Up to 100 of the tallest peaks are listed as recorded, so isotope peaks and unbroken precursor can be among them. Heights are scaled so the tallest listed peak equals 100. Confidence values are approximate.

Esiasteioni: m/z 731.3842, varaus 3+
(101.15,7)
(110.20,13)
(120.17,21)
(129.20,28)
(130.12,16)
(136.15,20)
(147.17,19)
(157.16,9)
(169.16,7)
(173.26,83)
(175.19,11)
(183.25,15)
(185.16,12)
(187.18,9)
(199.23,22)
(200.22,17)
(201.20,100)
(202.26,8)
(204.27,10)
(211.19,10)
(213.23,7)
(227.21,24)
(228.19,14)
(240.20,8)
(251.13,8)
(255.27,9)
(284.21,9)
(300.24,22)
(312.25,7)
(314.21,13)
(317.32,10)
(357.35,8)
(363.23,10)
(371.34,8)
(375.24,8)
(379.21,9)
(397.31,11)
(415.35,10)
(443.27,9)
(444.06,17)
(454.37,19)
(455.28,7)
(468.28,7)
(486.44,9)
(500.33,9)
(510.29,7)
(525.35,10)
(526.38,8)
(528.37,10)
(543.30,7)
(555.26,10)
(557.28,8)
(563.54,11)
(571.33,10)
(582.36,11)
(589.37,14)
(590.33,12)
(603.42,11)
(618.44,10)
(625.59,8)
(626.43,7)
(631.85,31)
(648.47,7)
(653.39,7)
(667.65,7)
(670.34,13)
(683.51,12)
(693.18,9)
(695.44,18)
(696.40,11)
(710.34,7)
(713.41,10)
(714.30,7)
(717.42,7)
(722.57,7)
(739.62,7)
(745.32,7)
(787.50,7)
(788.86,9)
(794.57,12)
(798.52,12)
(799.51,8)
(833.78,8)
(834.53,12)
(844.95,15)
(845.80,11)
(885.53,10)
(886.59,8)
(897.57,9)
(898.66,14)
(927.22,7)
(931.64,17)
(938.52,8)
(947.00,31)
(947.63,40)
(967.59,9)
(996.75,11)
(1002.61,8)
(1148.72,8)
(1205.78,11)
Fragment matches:
  110.20 immonium H
  129.20 y(1)-H2O
  147.17 y(1)
  173.26 a(2)
  187.18 y(2)-NH3
  201.20 b(2)
  204.27 y(2)
  300.24 b(3)
  317.32 y(3)
  397.31 b(4)
  454.37 y(4)
  455.28 y(4)+i
  571.33 b(11)²⁺
  582.36 y(5)
  603.42 y(11)²⁺
  631.85 y(17)³⁺
  683.51 y(12)²⁺
  695.44 y(6)
  794.57 y(7)
  898.66 y(16)²⁺
  947.00 y(17)²⁺
  996.75 y(18)²⁺
  1148.72 y(10)
  1205.78 y(11)
Peptide: TVVPESTLC[Carbamidomethyl]GPEQVLQHLGK - 0.99
Modifications: carbamidomethylation on C9
Mass error: +0.0 ppm
Bond coverage: 14 of 19
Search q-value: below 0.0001
Precursor neutral mass: 2191.131 Da
Order not fixed by the main ion series: T1-V2, E5-L8, E12-Q13

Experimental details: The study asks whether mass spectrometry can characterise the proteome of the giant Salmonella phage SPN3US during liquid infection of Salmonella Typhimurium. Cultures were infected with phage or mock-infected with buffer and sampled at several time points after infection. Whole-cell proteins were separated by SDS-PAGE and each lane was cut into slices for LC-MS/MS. Conditions of this sample: organism: Salmonella enterica serovar Typhimurium; material: cells; medium: M9CA medium with glucose. The enzyme used for digestion was trypsin. The mass spectrometer used for acquisition was Orbitrap Fusion Lumos. MS2 resolution: low (0.5 m/z tolerance).